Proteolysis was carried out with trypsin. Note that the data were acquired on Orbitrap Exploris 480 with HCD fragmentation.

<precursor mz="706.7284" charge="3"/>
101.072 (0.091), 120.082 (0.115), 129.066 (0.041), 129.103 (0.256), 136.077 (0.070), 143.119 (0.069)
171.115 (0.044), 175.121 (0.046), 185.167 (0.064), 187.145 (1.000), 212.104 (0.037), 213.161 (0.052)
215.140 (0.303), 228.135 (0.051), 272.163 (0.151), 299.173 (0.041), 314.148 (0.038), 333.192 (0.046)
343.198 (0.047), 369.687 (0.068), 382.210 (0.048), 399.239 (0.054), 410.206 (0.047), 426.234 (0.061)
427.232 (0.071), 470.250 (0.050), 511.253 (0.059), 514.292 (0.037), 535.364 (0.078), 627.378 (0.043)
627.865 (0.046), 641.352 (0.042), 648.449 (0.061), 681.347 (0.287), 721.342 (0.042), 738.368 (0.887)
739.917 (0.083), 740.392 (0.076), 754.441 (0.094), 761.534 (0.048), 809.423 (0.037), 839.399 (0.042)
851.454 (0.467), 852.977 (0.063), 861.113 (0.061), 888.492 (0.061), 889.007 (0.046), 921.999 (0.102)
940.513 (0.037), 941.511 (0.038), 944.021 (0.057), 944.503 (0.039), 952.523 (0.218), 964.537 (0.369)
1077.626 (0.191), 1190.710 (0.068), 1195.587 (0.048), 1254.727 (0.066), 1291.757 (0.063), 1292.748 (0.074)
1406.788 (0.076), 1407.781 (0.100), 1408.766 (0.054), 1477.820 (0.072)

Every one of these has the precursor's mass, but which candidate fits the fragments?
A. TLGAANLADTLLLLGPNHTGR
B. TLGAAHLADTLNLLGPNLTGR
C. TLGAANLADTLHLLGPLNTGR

(A)
The number of matched b and y ions is 21 for A, 9 for B and 15 for C.

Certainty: confident, 99%
Annotated peaks:
y1+	175.121
y3+	333.192
y4+	470.250
y6+	681.347
y7+	738.368
y7++	369.687
y8+	851.454
y8++	426.234
y9+	964.537
y10+	1077.626
y11+	1190.710
y12+	1291.757
y13+	1406.788
y14+	1477.820
y16++	852.977
y17++	888.492
y19++	952.523
b2+	215.140
b3+	272.163
b4+	343.198
b19++	944.021
y7-NH3+	721.342
b6-NH3+	511.253
b9-H2O+	809.423
a2+	187.145
int GA-CO	101.072
int GA	129.066
int LG-CO	143.119
int LG	171.115
int PN	212.104
int NL	228.135
int ANL	299.173
int GAAN	314.148
int LGPN	382.210
y13+ isotope	1407.781